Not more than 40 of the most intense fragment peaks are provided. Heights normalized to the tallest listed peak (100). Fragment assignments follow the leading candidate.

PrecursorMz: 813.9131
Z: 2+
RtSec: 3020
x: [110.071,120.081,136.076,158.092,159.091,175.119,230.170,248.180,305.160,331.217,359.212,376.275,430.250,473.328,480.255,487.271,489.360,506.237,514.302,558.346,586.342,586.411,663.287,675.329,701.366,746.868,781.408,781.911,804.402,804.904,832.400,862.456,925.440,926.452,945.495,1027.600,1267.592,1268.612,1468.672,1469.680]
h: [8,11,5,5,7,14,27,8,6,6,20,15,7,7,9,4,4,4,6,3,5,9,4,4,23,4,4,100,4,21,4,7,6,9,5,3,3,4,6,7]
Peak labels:
120.08  immonium F
158.09  y1-NH3
159.09  immonium W
175.12  y1
230.17  tag ion
305.16  y2-NH3
331.22  a1
359.21  b1
430.25  b2
480.26  y4
487.27  b3
558.35  a4
586.34  b4
701.37  b5
781.91  p-CH4SO 2+
804.90  p-H2O 2+
862.46  y7-CH4SO
926.45  y7
1268.61  y11
Proposed sequence: [+229.1629]-EAGVDM[+15.9949]LWGTFR
Posterior probability: 80%
Other contenders: [+229.1629]-EAGVDMLW[+15.9949]GTFR, 15%
The fragments leave the site open.
Protein match: Tripartite tricarboxylate transporter substrate binding protein (DQK91_02585, A0A6P1ZQS4); Location: 237-248; Protein's organism: Oceanidesulfovibrio marinus; Neutral mass: 1625.812 Da

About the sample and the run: This one is from Oceanidesulfovibrio marinus. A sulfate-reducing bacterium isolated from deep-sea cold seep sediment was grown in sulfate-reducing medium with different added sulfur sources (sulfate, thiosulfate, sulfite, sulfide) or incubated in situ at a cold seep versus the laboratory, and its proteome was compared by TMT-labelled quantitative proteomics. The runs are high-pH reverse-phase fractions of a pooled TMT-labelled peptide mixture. Experimental condition: run type: fraction series; strain: CS1; material: cells. Proteins were subjected to digestion with trypsin. Instrument used: Q Exactive Plus. Fragmentation used: HCD.